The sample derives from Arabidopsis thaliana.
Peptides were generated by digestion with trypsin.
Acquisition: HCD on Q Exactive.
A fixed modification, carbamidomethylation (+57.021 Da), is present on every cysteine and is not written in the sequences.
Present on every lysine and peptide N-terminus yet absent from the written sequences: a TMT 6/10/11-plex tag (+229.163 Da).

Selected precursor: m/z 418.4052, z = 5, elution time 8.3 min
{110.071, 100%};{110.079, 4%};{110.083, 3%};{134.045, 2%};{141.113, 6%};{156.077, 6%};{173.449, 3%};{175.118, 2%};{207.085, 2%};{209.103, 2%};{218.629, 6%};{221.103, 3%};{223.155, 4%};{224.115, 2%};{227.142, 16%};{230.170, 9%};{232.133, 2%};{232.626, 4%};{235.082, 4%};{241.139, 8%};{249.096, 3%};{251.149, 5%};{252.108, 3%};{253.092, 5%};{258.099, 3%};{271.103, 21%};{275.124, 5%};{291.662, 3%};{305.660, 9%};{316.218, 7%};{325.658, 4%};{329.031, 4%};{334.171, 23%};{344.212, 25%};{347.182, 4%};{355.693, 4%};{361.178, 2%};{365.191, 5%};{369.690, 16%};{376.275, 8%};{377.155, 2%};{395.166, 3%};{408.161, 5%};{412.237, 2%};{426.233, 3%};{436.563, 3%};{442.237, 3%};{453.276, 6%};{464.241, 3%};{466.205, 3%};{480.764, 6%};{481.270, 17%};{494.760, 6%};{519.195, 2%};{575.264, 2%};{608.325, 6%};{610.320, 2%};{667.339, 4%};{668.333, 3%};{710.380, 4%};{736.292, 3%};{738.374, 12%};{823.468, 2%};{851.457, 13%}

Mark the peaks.
134.045: y1 | 271.103: y2 | 408.161: y3 | 736.292: y6 | 344.212: b1 | 481.270: b2 | 241.139: b2++ | 610.320: b3 | 305.660: b3++ | 667.339: b4 | 334.171: b4++ | 738.374: b5 | 369.690: b5++ | 851.457: b6 | 426.233: b6++ | 494.760: b7++ | 608.325: b9++ | 253.092: y2-H2O | 519.195: y4-NH3 | 464.241: b2-NH3 | 232.133: b2-H2O++ | 232.626: b2-NH3++ | 325.658: b4-NH3++ | 361.178: b5-NH3++ | 668.333: b10-NH3++ | 316.218: a1 | 453.276: a2 | 710.380: a5 | 209.103: internal HA | 223.155: internal LH-CO | 224.115: internal NH-CO | 251.149: internal LH | 252.108: internal NH | 275.124: internal HH | 365.191: internal HLN | 377.155: internal EQH-H2O | 395.166: internal EQH | 466.205: internal HAEQ | 110.071: imm H | 230.170: cleaved tag

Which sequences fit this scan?
NHEGALHLNHAEQHHD
Reliability: secure

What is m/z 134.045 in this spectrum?
Identity of m/z 134.045: y1 - the last residue (D), charge 1+.

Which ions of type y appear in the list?
y1, y2, y3 and y6.

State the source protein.
Cysteine proteinase inhibitor 6 (CYS6, Q8H0X6), residues 219 to 234 (shared; other genes: 1).